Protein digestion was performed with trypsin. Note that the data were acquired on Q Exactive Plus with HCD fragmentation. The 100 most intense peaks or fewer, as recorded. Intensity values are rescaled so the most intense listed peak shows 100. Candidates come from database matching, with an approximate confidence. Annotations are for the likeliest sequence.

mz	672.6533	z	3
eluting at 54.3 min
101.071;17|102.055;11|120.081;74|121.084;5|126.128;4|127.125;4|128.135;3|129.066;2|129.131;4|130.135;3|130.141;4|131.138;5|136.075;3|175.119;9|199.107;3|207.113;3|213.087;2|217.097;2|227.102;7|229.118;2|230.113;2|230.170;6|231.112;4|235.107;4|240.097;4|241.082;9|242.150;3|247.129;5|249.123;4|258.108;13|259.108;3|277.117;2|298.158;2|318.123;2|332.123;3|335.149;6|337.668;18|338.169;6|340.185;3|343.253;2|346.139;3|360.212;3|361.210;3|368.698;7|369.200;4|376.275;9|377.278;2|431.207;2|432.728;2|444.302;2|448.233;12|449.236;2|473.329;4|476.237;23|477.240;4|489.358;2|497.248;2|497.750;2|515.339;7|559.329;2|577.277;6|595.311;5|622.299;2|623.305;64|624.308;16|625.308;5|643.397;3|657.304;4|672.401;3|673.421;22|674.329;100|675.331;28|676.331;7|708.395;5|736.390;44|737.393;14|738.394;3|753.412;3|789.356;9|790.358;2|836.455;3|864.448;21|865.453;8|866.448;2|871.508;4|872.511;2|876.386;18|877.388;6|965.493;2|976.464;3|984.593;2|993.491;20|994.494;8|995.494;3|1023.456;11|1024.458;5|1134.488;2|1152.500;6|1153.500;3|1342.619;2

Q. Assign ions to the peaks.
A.
175.119 → y1 +R
335.149 → y2 +C(cam)
448.233 → y3 +L
577.277 → y4 +E
674.329 → y5 +P
337.668 → y5^2
789.356 → y6 +D
876.386 → y7 +S
1023.456 → y8 +F
1152.500 → y9 +E
361.210 → b1 +(tmt)-M
476.237 → b2 +D
623.305 → b3 +F
736.390 → b4 +L
864.448 → b5 +Q
993.491 → b6 +E
1342.619 → b9 +FSD
318.123 → y2-NH3
431.207 → y3-NH3
657.304 → y5-NH3
1134.488 → y9-H2O
976.464 → b6-NH3
595.311 → a3
708.395 → a4
836.455 → a5
965.493 → a6
199.107 → internal-PE-CO
207.113 → internal-FS-CO
213.087 → internal-DP
217.097 → internal-FS-H2O
227.102 → internal-PE
230.113 → internal-QE-CO
235.107 → internal-FS
240.097 → internal-QE-H2O
242.150 → internal-LQ
249.123 → internal-EF-CO
258.108 → internal-QE
259.108 → internal-EF-H2O
277.117 → internal-EF
340.185 → internal-PEL
101.071 → immonium Q
102.055 → immonium E
120.081 → immonium F
230.170 → intact tag
126.128 → reporter ion
127.125 → reporter ion
128.135 → reporter ion
129.131 → reporter ion
130.135 → reporter ion
130.141 → reporter ion
131.138 → reporter ion
121.084 → immonium F 13C
338.169 → y5^2 13C
449.236 → y3 13C
477.240 → b2 13C
624.308 → b3 13C
625.308 → b3 13C2
675.331 → y5 13C
676.331 → y5 13C2
737.393 → b4 13C
738.394 → b4 13C2
790.358 → y6 13C
865.453 → b5 13C
866.448 → b5 13C2
877.388 → y7 13C
994.494 → b6 13C
995.494 → b6 13C2
1024.458 → y8 13C
1153.500 → y9 13C

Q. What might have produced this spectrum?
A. (tmt)-MDFLQEFSDPELC(cam)R, very high